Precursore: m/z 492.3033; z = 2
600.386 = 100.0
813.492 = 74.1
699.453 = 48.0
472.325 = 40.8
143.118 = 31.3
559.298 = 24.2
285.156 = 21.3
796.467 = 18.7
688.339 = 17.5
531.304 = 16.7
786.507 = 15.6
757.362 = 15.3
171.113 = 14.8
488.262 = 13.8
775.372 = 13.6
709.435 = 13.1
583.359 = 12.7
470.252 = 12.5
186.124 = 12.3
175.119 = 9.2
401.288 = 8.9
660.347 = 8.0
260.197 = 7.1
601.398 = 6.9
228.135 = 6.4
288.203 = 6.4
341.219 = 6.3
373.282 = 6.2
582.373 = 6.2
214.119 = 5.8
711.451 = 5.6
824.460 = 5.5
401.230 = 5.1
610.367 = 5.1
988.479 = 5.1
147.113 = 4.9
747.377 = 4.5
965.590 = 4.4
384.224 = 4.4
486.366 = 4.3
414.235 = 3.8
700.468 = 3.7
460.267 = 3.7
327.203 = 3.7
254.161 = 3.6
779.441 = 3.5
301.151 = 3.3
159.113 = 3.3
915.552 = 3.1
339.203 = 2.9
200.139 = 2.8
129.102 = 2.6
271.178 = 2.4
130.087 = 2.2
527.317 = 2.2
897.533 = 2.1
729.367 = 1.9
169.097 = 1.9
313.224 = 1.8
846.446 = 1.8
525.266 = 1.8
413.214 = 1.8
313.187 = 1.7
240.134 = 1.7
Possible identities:
1) GLNVQALLR (99%)
Modifications: none
Chemical formula: C43H78N14O12
Calculated mass: 982.5924 Da
Precursor error: -0.3 ppm
Intensity explained: 61%
Cleavages seen: 7 of 8
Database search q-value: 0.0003
Measured neutral mass: 982.592 Da
Ions assigned: y1 175.119, y2 288.203, y3 401.288, y4 472.325, y5 600.386, y6 699.453, y7 813.492, b2 171.113, b3 285.156, b4 384.224, y2-NH3 271.178, y5-NH3 583.359, y7-NH3 796.467, a2 143.118, int. NV-CO 186.124, int. LN-CO 200.139, int. NV 214.119, int. LN 228.135, int. QAL 313.187, int. LNV 327.203, int. NVQA 413.214
Likely also present: RPFSAESVNLLLK/3 at m/z 491.95, with y1 147.113, b2 254.161, y2 260.197, y3 373.282, b3 401.230, y4 486.366, b4 488.262, b5 559.298, b6 688.339, b7 775.372, y7 786.507, y8 915.552, b9 988.479

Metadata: Experimental condition: organism: Cuerna striata; material: spermatostyles (pooled from several males); extract: SDS-PAGE gel slice, in-gel tryptic digest; fraction: gel slice 4. Proteolytic enzyme: trypsin. MS used: Orbitrap Fusion Lumos.